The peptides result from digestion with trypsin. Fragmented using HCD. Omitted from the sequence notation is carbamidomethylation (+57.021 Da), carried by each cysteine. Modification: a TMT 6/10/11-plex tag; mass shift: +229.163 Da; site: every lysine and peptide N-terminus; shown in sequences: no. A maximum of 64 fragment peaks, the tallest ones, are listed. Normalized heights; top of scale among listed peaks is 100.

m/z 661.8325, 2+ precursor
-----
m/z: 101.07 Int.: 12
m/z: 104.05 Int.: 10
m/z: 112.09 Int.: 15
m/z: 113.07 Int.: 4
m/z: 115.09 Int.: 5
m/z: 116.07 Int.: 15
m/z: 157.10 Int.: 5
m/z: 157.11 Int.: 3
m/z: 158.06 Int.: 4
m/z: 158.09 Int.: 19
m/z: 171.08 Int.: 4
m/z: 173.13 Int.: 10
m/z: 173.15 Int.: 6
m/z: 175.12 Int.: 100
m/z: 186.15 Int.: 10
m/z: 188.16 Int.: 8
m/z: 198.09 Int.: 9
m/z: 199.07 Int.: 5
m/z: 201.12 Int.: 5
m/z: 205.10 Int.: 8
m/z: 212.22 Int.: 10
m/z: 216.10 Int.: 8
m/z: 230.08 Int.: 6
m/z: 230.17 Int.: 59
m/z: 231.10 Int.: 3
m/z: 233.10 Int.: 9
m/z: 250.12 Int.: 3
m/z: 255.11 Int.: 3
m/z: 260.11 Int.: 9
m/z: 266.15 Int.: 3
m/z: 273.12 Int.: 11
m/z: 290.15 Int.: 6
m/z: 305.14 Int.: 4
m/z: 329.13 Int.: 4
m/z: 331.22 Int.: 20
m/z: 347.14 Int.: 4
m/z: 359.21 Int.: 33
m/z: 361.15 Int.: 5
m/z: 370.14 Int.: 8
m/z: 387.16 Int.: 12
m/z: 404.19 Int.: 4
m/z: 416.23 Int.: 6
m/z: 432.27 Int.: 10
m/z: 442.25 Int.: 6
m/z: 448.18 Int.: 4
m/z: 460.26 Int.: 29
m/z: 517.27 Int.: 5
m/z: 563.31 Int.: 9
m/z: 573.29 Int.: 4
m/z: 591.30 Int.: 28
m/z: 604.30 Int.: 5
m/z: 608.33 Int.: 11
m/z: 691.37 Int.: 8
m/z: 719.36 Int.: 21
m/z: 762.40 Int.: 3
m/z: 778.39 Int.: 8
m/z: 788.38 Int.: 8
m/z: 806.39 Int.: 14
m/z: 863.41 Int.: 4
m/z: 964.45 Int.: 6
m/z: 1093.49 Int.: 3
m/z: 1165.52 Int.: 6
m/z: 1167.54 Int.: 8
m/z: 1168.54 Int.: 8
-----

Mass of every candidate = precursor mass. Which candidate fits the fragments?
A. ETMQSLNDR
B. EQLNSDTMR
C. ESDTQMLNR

Answer: A
Matched b and y ions per candidate: 12 for A, 3 for B and 4 for C.

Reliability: high, 99%
Fragment matches: 175.12 y1 | 290.15 y2 | 404.19 y3 | 517.27 y4 | 604.30 y5 | 863.41 y7 | 964.45 y8 | 359.21 b1 | 460.26 b2 | 591.30 b3 | 719.36 b4 | 806.39 b5 | 157.11 y1-H2O | 158.09 y1-NH3 | 273.12 y2-NH3 | 387.16 y3-NH3 | 442.25 b2-H2O | 573.29 b3-H2O | 788.38 b5-H2O | 331.22 a1 | 432.27 a2 | 563.31 a3 | 691.37 a4 | 778.39 a5 | 173.13 internal SL-CO | 198.09 internal QS-H2O | 201.12 internal SL | 205.10 internal TM-CO | 216.10 internal QS | 230.08 internal ND | 233.10 internal TM | 260.11 internal MQ | 329.13 internal MQS-H2O | 347.14 internal MQS | 361.15 internal TMQ | 448.18 internal TMQS | 101.07 Q immonium | 104.05 M immonium | 112.09 R-NH3 immonium | 230.17 whole tag